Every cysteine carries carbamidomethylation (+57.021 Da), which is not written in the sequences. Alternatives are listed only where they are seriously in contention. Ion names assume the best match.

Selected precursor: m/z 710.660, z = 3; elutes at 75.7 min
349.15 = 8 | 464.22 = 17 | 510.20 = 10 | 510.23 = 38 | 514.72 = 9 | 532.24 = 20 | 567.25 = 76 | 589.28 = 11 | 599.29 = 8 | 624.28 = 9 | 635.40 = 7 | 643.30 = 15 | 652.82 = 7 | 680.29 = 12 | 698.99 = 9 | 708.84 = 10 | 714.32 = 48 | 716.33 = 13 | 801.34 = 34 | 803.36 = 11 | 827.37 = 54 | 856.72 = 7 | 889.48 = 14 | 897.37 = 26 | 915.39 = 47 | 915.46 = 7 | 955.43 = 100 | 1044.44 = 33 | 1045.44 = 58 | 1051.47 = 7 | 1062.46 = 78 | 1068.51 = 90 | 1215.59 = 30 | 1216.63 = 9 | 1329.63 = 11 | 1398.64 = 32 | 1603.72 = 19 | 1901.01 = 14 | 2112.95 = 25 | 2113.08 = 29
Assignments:
510.23 → y4
567.25 → y5 +G
714.32 → y6 +F
801.34 → y7 +S
915.39 → y8 +N
1062.46 → y9 +F
510.20 → b5
680.29 → b7 +LG
827.37 → b8 +F
955.43 → b9 +Q
1068.51 → b10 +I
1215.59 → b11 +F
1329.63 → b12 +N
708.84 → b13^2+ +S
349.15 → y6-17^2+
1044.44 → y9-18
1045.44 → y9-17
643.30 → y11-18^2+
1051.47 → b10-17
599.29 → b11-18^2+
1398.64 → b13-18
1603.72 → b15-17
Sequences that fit:
1) AADHDLGFQIFNSFGN[+0.9840]GYR	90%
Chemical formula: C96H132N26O30 | Intensity explained: 77% | Organism: Flavobacterium johnsoniae | Observed mass: 2128.958 Da

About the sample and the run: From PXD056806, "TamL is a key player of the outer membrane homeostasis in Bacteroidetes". Source organism: Flavobacterium johnsoniae. Conditions of this sample: medium: CYE medium. The digesting enzyme was trypsin. Analysis was carried out on timsTOF Pro.